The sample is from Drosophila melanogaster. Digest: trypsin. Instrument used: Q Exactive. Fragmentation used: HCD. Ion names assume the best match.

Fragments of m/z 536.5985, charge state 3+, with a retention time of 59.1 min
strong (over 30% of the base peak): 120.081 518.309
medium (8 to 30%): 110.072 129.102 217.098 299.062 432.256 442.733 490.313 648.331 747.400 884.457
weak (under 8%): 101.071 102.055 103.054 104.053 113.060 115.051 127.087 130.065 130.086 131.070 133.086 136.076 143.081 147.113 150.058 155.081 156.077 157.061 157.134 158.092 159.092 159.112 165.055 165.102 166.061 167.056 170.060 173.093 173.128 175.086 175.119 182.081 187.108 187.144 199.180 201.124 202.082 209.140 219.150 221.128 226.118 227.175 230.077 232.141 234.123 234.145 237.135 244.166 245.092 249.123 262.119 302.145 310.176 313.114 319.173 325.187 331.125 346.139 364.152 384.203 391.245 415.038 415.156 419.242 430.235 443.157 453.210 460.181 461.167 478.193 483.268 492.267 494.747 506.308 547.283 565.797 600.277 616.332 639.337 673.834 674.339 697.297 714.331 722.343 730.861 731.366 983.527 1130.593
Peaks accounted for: 110.072 = imm. H, 120.081 = imm. F, 158.092 = y1-NH3, 173.128 = internal VT-CO, 175.119 = y1, 201.124 = internal VT, 202.082 = internal ND-CO, 209.140 = internal VH-CO, 221.128 = internal TF-CO, 230.077 = internal ND, 232.141 = y2, 234.123 = a2, 237.135 = internal VH, 245.092 = b2-NH3, 249.123 = internal TF, 262.119 = b2, 302.145 = y3-NH3, 313.114 = internal NDT-H2O, 319.173 = y3, 331.125 = internal NDT, 346.139 = internal DTF-H2O, 364.152 = internal DTF, 384.203 = internal FVH, 432.256 = y4, 442.733 = y8²⁺, 453.210 = internal HVTD, 460.181 = b4-H2O, 461.167 = b4-NH3, 478.193 = b4, 483.268 = internal FVHV, 492.267 = y9²⁺, 547.283 = y5, 565.797 = y10²⁺, 648.331 = y6, 673.834 = y12²⁺, 674.339 = y12²⁺ 13C, 722.343 = y13-NH3²⁺, 730.861 = y13²⁺, 731.366 = y13²⁺ 13C, 747.400 = y7, 884.457 = y8, 983.527 = y9, 1130.593 = y10
Plausible peptides:
- FNDTFVHVTDLSGR (99%)
Formula: C71H106N20O23 | Error: -0.2 ppm | Bond coverage: 12 of 13 | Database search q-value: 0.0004 | Protein's organism: Drosophila melanogaster | Peptide ends: one end was not made by the enzyme